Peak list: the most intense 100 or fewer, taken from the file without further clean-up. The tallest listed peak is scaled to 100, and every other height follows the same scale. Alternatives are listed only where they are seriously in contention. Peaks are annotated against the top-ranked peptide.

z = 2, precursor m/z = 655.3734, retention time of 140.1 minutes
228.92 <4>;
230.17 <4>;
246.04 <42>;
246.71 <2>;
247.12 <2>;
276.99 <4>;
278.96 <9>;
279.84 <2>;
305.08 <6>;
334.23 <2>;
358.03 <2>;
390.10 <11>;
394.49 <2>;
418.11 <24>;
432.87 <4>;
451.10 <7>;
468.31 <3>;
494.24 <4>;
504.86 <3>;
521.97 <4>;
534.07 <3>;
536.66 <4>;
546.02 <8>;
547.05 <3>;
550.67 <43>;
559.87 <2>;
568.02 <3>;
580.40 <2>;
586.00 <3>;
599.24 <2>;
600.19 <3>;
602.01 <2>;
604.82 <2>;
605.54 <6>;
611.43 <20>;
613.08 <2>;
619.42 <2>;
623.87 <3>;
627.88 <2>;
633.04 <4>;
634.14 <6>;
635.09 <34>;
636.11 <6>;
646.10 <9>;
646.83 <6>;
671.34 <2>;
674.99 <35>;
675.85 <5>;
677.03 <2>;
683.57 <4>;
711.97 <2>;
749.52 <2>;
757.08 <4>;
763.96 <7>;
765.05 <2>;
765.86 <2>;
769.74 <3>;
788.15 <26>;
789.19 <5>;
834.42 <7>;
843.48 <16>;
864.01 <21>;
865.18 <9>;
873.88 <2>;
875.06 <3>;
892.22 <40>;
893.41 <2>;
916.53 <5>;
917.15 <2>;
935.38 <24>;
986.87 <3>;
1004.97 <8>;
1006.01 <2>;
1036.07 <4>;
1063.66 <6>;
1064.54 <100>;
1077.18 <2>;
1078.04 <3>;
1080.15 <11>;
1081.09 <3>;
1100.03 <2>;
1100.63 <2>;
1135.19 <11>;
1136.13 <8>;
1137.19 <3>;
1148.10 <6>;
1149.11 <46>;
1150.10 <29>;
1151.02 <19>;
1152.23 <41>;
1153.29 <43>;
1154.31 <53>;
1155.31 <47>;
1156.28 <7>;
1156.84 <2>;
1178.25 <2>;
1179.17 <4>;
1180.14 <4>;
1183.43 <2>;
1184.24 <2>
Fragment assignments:
  246.04 y2 +AR
  521.97 y4 +FE
  635.09 y5 +L
  892.22 y7 +QE
  418.11 b1 +(tmtpro)-I
  546.02 b2 +Q
  674.99 b3 +E
  788.15 b4 +L
  935.38 b5 +F
  1064.54 b6 +E
  1135.19 b7 +A
  228.92 y2-17
  390.10 a1
  646.10 prec-18(2+)
  547.05 b2+i
  636.11 y5+i
  675.85 b3+i
  789.19 b4+i
  893.41 y7+i
  1136.13 b7+i
Top hit: (tmtpro)-IQELFEAR (near certain, 99%)
Formula: C53[13C]7H97N13[15N]2O17
Calculated mass: 1308.7362 Da
Explained intensity: 39%
Bonds covered: 7 of 7
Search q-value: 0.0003
Order taken from the database: none

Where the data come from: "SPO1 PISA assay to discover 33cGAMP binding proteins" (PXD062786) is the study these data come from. Taxonomy: Bacillus phage SPO1. Sample details: material: phage-infected cell lysate; extract: soluble protein after heat treatment (PISA); multiplexed conditions: buffer control, 3′3′-cGAMP 200 µM, 3′3′-cGG 200 µM; heat gradient 48–58 °C. The protein sample was treated with trypsin for digestion. Which instrument and fragmentation? Orbitrap Eclipse and CID. Expect fragment mass errors of up to 0.5 m/z.